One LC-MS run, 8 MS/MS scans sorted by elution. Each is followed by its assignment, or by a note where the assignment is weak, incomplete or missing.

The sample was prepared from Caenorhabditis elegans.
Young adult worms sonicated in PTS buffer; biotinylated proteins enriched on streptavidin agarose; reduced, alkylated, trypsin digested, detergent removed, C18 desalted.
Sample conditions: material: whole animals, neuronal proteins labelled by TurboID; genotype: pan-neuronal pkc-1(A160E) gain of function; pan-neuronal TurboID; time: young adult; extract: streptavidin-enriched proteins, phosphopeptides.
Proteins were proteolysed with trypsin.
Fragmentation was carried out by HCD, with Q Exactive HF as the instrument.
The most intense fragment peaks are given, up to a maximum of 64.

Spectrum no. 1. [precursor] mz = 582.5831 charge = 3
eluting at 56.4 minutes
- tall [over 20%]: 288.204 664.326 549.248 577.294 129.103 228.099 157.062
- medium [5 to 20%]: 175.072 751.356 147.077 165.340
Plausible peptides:
1. SSAPKGDS(ph)ANSSSSDIR - 50%
2. SS(ph)APKGDSANSSSSDIR - 25%
3. S(ph)SAPKGDSANSSSSDIR - 15%
Identified fragments (top candidate): 147.077 a2+, 157.062 b2-H2O+, 175.072 b2+, 228.099 b3-H2O+, 288.204 y2+, 577.294 y5+, 664.326 y6+, 751.356 y7+

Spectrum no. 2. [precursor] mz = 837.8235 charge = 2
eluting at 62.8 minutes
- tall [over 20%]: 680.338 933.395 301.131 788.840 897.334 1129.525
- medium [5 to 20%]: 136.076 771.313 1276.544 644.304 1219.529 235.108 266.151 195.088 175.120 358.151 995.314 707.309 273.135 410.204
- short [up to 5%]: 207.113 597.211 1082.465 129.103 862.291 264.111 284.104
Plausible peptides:
1. YHGHS(ph)MSDPGTSYR - 60%
2. YHGHSMS(ph)DPGTSYR - 30%
Identified fragments (top candidate): 136.076 Imm-Y, 175.120 y1+, 195.088 HG internal, 273.135 a2+, 301.131 b2+, 358.151 b3+, 680.338 y6+, 707.309 y13-H3PO4++, 788.840 precursor-H3PO4++, 897.334 b8-H3PO4+, 995.314 b8+, 1082.465 y10-H3PO4+, 1219.529 y11-H3PO4+, 1276.544 y12-H3PO4+

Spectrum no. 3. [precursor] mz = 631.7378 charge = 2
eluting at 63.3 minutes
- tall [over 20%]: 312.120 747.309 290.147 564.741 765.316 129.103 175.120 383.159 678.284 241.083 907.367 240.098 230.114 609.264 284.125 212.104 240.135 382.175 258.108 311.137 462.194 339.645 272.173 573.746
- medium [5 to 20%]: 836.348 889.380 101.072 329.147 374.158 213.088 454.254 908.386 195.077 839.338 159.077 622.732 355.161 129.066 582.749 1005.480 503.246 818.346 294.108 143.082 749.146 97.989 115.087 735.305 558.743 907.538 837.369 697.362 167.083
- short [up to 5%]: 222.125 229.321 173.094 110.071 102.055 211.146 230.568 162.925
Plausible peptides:
1. QEAASS(ph)FGDDR - 98%
Monoisotopic mass: 1261.4612 Da
Mass error: -0.1 ppm
Order not shown by the fragments: Q1-E2, A4-S6, G8-D9
Identified fragments: 101.072 a1+, 102.055 Imm-E, 115.087 AA-CO internal, 143.082 AA internal, 159.077 AS internal, 175.120 y1+, 230.114 a2+, 240.098 b2-H2O+, 241.083 b2-NH3+, 258.108 b2+, 290.147 y2+, 311.137 b3-H2O+, 312.120 b3-NH3+, 329.147 b3+, 339.645 y6-H3PO4++, 382.175 b4-H2O+, 383.159 b4-NH3+, 462.194 y4+, 582.749 precursor-H3PO4++, 609.264 y5+, 622.732 precursor-H2O++, 678.284 y6-H3PO4+, 765.316 y7-H3PO4+, 836.348 y8-H3PO4+

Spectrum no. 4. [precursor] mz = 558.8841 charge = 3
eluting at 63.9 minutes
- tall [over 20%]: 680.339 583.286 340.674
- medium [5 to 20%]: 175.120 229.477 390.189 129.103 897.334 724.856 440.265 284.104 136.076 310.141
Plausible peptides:
1. YHGHS(ph)MSDPGTSYR - 35%
2. YHGHSMS(ph)DPGTSYR - 25%
3. none of these - 40%
Identified fragments (top candidate): 136.076 Imm-Y, 175.120 y1+, 340.674 y6++, 583.286 y5+, 680.339 y6+, 897.334 b8-H3PO4+

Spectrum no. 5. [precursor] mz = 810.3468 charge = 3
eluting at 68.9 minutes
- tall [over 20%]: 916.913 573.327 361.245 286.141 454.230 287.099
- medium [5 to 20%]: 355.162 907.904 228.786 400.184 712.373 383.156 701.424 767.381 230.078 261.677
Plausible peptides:
1. LGDNVDS(ph)DEEDSEDKKPDTLK - 65%
2. LGDNVDSDEEDS(ph)EDKKPDTLK - 25%
Identified fragments (top candidate): 230.078 DN internal, 286.141 b3+, 287.099 GDN internal, 361.245 y3+, 383.156 b4-NH3+, 400.184 b4+, 573.327 y5+, 701.424 y6+, 916.913 y16-H3PO4++

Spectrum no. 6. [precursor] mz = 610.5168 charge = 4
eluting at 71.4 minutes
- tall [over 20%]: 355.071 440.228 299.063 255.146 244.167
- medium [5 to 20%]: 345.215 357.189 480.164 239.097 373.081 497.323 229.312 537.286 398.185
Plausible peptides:
1. RAET(ph)PEEEDDEEEEVVKTPK - 90%
Monoisotopic mass: 2438.0374 Da
Mass error: +0.3 ppm
Order not shown by the fragments: R1-E3, T4-K17, P19-K20
Identified fragments: 244.167 y2+, 345.215 y3+, 357.189 b3+, 398.185 b7-H3PO4++, 440.228 b4-H3PO4+, 537.286 b5-H3PO4+

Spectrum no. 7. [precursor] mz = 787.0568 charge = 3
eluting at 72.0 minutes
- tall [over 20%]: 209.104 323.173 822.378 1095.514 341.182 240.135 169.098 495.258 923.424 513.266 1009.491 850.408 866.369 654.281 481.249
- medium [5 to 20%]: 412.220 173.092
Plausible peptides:
1. ATPAATPAATATPAATATPAATGT(ph)PK - 75%
2. ATPAATPAATATPAATATPAAT(ph)GTPK - 10%
Identified fragments (top candidate): 169.098 PA internal, 173.092 b2+, 240.135 PAA internal, 323.173 b4-H2O+, 341.182 b4+, 412.220 b5+, 495.258 b6-H2O+, 513.266 b6+, 654.281 y6+, 822.378 y8+, 923.424 y9+, 1095.514 y11+

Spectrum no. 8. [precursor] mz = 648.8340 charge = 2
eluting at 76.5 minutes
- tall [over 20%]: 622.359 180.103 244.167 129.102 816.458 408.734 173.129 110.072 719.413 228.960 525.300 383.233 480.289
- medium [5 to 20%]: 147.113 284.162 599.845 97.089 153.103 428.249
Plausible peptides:
1. VSLT(ph)PPPPPPSK - 80%
2. VS(ph)LTPPPPPPSK - 15%
Identified fragments (top candidate): 129.102 y1-H2O+, 147.113 y1+, 383.233 b4-H3PO4+, 408.734 y8++, 428.249 y4+, 480.289 b5-H3PO4+, 525.300 y5+, 599.845 precursor-H3PO4++, 622.359 y6+, 719.413 y7+, 816.458 y8+